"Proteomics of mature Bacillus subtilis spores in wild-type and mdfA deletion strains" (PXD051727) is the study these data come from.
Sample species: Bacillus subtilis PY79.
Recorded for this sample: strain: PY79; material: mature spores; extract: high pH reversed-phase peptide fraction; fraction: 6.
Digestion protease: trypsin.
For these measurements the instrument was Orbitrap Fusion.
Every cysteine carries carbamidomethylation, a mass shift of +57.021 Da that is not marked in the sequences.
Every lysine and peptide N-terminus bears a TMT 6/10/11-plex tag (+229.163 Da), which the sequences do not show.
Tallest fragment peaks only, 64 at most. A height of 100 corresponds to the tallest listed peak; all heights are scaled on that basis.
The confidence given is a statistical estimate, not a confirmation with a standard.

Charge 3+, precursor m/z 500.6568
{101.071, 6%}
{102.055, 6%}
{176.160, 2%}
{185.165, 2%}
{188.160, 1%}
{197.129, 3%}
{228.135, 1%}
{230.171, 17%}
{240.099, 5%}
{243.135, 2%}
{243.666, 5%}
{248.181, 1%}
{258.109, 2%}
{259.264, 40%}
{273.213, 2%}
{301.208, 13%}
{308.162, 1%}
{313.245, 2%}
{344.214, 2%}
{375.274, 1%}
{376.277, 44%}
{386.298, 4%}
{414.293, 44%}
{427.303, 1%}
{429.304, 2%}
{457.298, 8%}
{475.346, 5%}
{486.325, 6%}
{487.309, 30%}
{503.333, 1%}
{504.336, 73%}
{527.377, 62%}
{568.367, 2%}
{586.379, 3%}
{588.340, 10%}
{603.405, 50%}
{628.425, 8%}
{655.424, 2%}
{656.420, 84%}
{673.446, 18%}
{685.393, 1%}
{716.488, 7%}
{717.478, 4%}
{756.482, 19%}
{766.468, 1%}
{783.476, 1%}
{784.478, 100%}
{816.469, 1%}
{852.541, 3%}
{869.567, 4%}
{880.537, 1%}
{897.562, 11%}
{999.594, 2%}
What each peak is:
376.28 y1+ +K
504.34 y2+ +Q
603.41 y3+ +V
716.49 y4+ +I
301.21 b1+ +A
414.29 b2+ +L
527.38 b3+ +L
656.42 b4+ +E
784.48 b5+ +Q
897.56 b6+ +I
486.33 y2-H2O+
487.31 y2-NH3+
586.38 y3-NH3+
766.47 b5-H2O+
880.54 b6-NH3+
273.21 a1+
386.30 a2+
628.43 a4+
756.48 a5+
869.57 a6+
228.14 int VQ
240.10 int EQ-H2O
243.14 int LE
258.11 int EQ
101.07 Imm-Q
102.06 Imm-E
230.17 cleaved tag
Match: ALLEQIVQK
Est. probability: 0.99
Mods: only the fixed ones
Chemical formula: C63[13C]8H124N14[15N]2O18
Matched intensity: 83%
Bond coverage: 8 of 8
Organism: Bacillus subtilis
Observed mass: 1498.949 Da
Order not shown by the fragments: none